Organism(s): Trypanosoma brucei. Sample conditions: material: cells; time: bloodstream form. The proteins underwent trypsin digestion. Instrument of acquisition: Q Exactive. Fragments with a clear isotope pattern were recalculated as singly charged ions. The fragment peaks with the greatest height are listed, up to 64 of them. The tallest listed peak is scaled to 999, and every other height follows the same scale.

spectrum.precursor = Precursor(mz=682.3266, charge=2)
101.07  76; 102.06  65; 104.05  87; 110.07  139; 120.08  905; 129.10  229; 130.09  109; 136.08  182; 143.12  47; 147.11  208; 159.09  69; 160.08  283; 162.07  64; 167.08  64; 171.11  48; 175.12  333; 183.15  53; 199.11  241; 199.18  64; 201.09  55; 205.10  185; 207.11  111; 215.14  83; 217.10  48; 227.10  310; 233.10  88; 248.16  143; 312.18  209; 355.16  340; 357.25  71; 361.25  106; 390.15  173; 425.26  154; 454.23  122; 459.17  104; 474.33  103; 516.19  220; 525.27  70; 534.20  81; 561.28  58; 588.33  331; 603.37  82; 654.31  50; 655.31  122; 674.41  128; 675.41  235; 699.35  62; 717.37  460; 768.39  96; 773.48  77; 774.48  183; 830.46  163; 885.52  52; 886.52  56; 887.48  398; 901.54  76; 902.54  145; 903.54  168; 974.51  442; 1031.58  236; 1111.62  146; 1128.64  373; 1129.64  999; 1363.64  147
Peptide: [-17.0265]-QMFSGLEYLHR
Assignment confidence: very strong
PTMs: cyclisation to pyroglutamate on the N-terminus
Elemental formula: C62H90N16O17S
Monoisotopic mass: 1362.6391 Da
Precursor error: -0.3 ppm
Share of listed intensity explained: 41%
Stretches of unproven order: Q1-F3
What each peak is: y1 = 175.12 | y2 = 312.18 | y3 = 425.26 | y4 = 588.33 | y5 = 717.37 | y6 = 830.46 | y7 = 887.48 | y8 = 974.51 | b3 = 390.15 | b5 = 534.20 | b4-H2O = 459.17 | b5-H2O = 516.19 | p = 1363.64 | imm(Q) = 101.07 | imm(E) = 102.06 | imm(M) = 104.05 | imm(H) = 110.07 | imm(F) = 120.08 | imm(Y) = 136.08